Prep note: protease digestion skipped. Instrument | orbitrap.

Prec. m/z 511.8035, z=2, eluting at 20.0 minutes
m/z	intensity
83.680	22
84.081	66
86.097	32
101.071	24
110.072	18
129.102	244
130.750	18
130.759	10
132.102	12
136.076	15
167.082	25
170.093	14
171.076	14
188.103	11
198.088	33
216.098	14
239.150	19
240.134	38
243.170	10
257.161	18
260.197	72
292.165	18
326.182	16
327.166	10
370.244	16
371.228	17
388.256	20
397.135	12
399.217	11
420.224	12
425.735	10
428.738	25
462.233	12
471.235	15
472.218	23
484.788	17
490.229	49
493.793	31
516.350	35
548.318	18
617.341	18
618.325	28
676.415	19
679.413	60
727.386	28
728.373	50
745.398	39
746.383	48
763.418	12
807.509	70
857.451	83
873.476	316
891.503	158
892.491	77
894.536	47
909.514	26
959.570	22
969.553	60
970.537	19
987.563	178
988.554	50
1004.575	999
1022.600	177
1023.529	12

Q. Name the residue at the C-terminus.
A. The residue is leucine or isoleucine (L/I).

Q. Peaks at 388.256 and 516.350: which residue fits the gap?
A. The gap comes to 128.094. The residue that fits is lysine (K), residue mass 128.095.

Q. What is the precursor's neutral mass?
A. Subtract 1.00728 from the m/z and multiply the result by 2: 1021.592 Da.

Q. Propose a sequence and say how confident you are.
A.
  QSKYKQKL [almost certain]

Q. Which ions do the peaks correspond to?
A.
- imm(K-NH3), 84.081
- imm(L/I), 86.097
- a1, 101.071
- y1, 132.102
- imm(Y), 136.076
- a2, 188.103
- b2-H2O, 198.088
- b2, 216.098
- y2-NH3, 243.170
- y2, 260.197
- b3-H2O, 326.182
- b3-NH3, 327.166
- y3-H2O, 370.244
- y3-NH3, 371.228
- y3, 388.256
- internal-YKQ, 420.224
- b4-NH3, 490.229
- y4, 516.350
- internal-KYKQ, 548.318
- b5-H2O, 617.341
- b5-NH3, 618.325
- y5, 679.413
- b6-H2O, 745.398
- b6-NH3, 746.383
- b6, 763.418
- y6, 807.509
- b7, 891.503
- y7, 894.536
- precursor, 1022.600

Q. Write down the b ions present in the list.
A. b2, b6 and b7.

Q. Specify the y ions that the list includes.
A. y1, y2, y3, y4, y5, y6 and y7.

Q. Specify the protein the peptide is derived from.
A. Epithelial-stromal interaction protein 1 (EPSTI1, Q96J88), residues 129 to 136.